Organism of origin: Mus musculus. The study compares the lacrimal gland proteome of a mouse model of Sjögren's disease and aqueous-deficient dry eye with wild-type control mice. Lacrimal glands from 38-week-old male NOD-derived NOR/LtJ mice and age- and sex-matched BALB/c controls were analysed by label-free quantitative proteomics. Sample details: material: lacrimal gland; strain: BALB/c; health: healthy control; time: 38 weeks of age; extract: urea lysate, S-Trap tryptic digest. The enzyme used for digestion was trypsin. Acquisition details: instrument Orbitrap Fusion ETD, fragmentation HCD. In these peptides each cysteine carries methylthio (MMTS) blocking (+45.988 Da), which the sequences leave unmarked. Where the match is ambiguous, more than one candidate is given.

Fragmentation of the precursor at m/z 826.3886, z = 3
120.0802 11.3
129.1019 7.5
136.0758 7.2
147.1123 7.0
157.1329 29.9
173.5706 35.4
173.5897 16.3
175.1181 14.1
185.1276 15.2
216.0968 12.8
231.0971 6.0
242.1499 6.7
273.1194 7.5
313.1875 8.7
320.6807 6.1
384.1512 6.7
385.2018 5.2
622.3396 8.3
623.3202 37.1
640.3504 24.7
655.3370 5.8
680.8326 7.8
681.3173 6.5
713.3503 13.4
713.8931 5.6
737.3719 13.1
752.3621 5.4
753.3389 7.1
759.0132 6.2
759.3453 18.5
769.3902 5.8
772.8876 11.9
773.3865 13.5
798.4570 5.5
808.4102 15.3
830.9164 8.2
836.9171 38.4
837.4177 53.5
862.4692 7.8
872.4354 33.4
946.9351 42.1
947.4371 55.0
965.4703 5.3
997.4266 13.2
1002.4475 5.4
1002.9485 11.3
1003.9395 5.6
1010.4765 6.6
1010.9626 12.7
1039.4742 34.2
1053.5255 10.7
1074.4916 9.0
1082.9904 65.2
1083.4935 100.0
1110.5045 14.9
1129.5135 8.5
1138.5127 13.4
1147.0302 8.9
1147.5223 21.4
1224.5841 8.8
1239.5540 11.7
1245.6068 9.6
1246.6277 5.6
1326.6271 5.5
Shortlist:
#1 ALQSGQCAGAALDVFTEEPPRDR (confidence 99%)
Molecular formula: C103H165N31O36S2 | Calculated monoisotopic mass: 2476.1475 Da | Explained intensity: 76% | Cleavages seen: 15 of 22 | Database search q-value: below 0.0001 | Source protein: D-3-phosphoglycerate dehydrogenase (Phgdh, Q61753) | Position in protein: 248-270 | Residues the ladder does not order: A1-L2, V14-E17, P19-D22
Identified fragments:
120.0802	Imm-F
157.1329	a2
175.1181	y1
185.1276	b2
216.0968	QS internal
231.0971	TE internal
242.1499	LQ internal
273.1194	y2-NH3
313.1875	b3
320.6807	y5++
385.2018	y6++
622.3396	y5-H2O
623.3202	y10++
640.3504	y5
680.8326	y11++
737.3719	y12++
752.3621	y6-NH3
769.3902	y6
772.8876	y13++
773.3865	y13++ 13C
808.4102	y14++
836.9171	y15++
837.4177	y15++ 13C
872.4354	y16++
946.9351	y17++
947.4371	y17++ 13C
1002.4475	y18-NH3++
1002.9485	y18-NH3++ 13C
1010.9626	y18++
1039.4742	y19++
1074.4916	y20-NH3++
1082.9904	y20++
1083.4935	y20++ 13C
1129.5135	y9-NH3
1138.5127	y21-NH3++
1147.0302	y21++
1147.5223	y21++ 13C
1245.6068	y10